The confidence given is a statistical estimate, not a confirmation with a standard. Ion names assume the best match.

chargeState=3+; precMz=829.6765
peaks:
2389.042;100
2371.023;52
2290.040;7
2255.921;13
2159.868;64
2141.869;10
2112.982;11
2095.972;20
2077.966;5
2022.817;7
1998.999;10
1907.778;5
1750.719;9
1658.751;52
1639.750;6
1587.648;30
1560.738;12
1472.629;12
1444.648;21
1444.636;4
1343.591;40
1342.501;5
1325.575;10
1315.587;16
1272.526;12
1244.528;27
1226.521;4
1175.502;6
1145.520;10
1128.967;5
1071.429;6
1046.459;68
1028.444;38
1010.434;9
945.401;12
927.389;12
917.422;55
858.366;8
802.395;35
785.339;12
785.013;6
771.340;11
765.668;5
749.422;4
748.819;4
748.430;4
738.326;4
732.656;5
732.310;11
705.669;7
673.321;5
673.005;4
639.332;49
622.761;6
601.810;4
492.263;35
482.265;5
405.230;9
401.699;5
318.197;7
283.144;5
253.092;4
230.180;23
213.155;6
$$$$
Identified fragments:
y2	318.197
y3	405.230
y4	492.263
y5	639.332
y6	802.395
y6++	401.699
y7	917.422
y9	1175.502
y10	1342.501
b2	230.180
b4	482.265
b6	771.340
b7	858.366
b8	945.401
b9	1046.459
b10	1145.520
y10-H3PO4	1244.528
y10-H3PO4++	622.761
y12-H3PO4	1444.648
y16-H3PO4	1907.778
y17-H3PO4	2022.817
y18-H3PO4	2159.868
y19-H3PO4++	1128.967
b2-NH3	213.155
b8-H2O	927.389
b9-H2O	1028.444
b12-H3PO4	1343.591
b13-H3PO4	1472.629
b14-H3PO4	1587.648
b15-H3PO4	1750.719
internal HD	253.092
Ranking:
* K(+4.03)PHDC(+57.02)ESSTVS(+79.97)EEDYFSSHR(+6.02) (prob. 99%)
Theoretical neutral mass: 2486.0091 Da
Share of listed intensity explained: 59%
Bond coverage: 14 of 19
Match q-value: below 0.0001
Source protein: Protein FAM83D (FAM83D, Q9H4H8)
Location: 359-378
Taxon: Homo sapiens
Stretches of unproven order: K1-P2, H3-D4, C5-E6, H19-R20

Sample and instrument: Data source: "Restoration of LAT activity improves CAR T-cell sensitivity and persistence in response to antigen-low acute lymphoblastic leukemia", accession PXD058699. Derived from Homo sapiens. Peptides were generated by digestion with trypsin. Mass spectrometer: Q Exactive HF-X. Where isotope peaks gave a fragment's charge, it was converted to its singly charged m/z.